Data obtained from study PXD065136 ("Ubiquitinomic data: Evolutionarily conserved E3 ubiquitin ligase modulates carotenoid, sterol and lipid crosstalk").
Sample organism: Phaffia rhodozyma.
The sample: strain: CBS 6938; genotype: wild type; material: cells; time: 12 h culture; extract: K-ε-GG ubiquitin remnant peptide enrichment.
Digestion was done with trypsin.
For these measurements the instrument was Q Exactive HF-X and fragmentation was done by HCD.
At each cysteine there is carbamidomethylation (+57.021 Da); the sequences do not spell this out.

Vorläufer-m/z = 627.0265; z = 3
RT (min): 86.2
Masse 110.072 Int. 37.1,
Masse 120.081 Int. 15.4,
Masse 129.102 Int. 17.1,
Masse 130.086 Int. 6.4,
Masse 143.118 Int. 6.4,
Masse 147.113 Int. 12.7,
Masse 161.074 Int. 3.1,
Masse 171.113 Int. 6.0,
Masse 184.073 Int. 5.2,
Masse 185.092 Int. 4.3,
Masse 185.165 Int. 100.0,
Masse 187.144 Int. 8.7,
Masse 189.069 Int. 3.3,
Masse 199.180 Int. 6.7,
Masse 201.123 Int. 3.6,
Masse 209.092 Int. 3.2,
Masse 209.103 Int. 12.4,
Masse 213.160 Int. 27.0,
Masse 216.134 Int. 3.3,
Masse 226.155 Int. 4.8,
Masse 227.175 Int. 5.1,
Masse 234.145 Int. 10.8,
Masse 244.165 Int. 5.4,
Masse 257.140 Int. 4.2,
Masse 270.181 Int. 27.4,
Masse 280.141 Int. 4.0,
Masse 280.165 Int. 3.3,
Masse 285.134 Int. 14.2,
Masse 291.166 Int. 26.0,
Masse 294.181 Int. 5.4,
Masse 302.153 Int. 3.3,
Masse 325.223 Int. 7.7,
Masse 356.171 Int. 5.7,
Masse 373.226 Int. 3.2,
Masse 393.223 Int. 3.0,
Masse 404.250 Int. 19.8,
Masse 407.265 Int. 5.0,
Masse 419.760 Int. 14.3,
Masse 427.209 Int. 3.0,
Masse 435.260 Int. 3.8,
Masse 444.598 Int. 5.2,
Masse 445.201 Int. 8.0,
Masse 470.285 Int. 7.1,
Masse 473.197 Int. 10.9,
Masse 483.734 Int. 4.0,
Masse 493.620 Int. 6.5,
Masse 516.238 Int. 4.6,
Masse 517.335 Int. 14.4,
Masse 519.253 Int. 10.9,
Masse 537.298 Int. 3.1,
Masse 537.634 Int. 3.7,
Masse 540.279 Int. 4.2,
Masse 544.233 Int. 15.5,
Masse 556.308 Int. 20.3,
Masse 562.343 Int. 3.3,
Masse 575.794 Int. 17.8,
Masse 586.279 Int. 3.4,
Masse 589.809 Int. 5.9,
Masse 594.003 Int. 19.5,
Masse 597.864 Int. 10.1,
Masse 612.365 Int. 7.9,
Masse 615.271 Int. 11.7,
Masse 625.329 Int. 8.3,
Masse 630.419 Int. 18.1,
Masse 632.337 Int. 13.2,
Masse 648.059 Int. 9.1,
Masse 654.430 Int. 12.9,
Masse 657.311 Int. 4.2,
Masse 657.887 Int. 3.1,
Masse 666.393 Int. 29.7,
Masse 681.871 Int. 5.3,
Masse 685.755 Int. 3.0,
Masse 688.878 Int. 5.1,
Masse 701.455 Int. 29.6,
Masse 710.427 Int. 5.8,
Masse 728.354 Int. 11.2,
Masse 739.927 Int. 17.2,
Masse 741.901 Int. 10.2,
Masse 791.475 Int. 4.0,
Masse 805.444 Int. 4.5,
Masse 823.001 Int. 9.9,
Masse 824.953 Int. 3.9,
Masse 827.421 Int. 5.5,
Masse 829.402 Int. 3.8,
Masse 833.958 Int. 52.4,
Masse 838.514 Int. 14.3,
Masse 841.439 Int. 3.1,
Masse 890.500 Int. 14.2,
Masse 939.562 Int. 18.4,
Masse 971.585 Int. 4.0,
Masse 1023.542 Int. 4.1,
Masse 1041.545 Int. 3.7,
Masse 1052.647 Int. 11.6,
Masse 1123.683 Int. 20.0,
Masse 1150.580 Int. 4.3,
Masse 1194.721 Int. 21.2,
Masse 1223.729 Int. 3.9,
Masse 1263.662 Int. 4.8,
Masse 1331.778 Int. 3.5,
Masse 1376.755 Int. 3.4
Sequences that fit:
1. VLGMFHAAITHALLLGSK (99%)
Mods: none | Molecular formula: C87H143N23O21S | Calculated mass: 1878.0550 Da | Precursor mass error: +1.4 ppm | Matched intensity: 73% | Cleavages seen: 17 of 17 | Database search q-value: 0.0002 | Precursor neutral mass: 1878.058 Da | Order not shown by the fragments: none
Peak identities: {"110.072": "immonium H", "120.081": "immonium F", "129.102": "y1-H2O", "130.086": "y1-NH3", "143.118": "int(LG-CO)", "147.113": "y1", "161.074": "int(GM-CO)", "171.113": "int(LG)", "185.165": "a2", "189.069": "int(GM)", "199.180": "int(LL-CO)", "209.103": "int(HA)", "213.160": "b2", "216.134": "y2-H2O", "227.175": "int(LL)", "234.145": "y2", "257.140": "int(FH-CO)", "270.181": "b3", "280.141": "int(HAA)", "285.134": "int(FH)", "291.166": "y3", "302.153": "int(LGM)", "356.171": "int(FHA)", "393.223": "int(HAAI)", "404.250": "y4", "419.760": "y8++", "427.209": "int(FHAA)", "470.285": "y9++", "473.197": "int(GMFH)", "517.335": "y5", "537.298": "y15+++", "537.634": "y15+++ iso1", "556.308": "y16+++", "562.343": "y11++", "589.809": "b11++", "594.003": "y17+++", "597.864": "y12++", "625.329": "b12++", "630.419": "y6", "666.393": "y13++", "681.871": "b13++", "701.455": "y7", "739.927": "y14++", "805.444": "y15++", "824.953": "y16-H2O++", "827.421": "b8", "833.958": "y16++", "838.514": "y8", "890.500": "y17++", "939.562": "y9", "1023.542": "b10-H2O", "1041.545": "b10", "1052.647": "y10", "1123.683": "y11", "1194.721": "y12", "1331.778": "y13"}